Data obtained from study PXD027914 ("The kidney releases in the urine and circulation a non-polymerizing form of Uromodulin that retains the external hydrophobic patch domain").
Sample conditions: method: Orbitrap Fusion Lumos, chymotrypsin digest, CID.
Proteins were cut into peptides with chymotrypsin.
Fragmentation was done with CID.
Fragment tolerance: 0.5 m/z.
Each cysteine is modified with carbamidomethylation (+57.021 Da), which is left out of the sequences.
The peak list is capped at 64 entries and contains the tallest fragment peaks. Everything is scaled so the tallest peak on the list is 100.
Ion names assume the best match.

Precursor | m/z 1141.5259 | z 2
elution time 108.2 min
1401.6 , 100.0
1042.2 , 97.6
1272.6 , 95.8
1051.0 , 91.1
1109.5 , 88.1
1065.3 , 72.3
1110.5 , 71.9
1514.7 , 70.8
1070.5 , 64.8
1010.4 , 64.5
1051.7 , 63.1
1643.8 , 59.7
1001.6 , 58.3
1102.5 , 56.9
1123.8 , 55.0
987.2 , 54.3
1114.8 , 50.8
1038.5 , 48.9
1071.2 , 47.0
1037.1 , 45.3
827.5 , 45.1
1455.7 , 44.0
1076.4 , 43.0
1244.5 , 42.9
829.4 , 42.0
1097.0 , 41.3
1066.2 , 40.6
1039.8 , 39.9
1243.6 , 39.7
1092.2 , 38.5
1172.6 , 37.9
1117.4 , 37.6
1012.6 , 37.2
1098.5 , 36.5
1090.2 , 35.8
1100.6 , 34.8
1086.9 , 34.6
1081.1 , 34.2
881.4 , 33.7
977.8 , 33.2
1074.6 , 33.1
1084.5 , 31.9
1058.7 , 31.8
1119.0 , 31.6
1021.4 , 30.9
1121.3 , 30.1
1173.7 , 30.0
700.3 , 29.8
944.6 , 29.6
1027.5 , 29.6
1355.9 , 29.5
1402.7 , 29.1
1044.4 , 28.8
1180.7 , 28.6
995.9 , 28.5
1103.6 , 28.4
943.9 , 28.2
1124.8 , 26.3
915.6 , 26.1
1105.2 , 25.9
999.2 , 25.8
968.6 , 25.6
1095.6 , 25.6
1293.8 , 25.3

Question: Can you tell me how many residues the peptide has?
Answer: It has 19 residues.

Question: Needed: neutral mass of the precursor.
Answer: With 1.00728 as the proton mass, (m/z − 1.00728) × 2 = 2281.037 Da.

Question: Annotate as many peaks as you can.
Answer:
881.4,y7
1010.4,y8 +E
1180.7,y10 +GL
1455.7,y12 +CD
1027.5,y17^2+
1092.2,y18^2+ +E
827.5,b7
1102.5,b9 +CD
1272.6,b11 +GL
1401.6,b12 +E
1514.7,b13 +L
1643.8,b14 +E
943.9,b16^2+ +NE
1084.5,b9-18
1103.6,b9 isotope
1402.7,b12 isotope

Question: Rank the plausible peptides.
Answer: VEEVKELCDGLELENEDVY (0.99)

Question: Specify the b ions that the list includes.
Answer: b7, b9, b11, b12, b13, b14 and b16.

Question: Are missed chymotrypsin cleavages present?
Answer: Missed cleavage count: 3; located after L7, L11 and L13.

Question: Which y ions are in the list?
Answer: y7, y8, y10, y12, y17 and y18.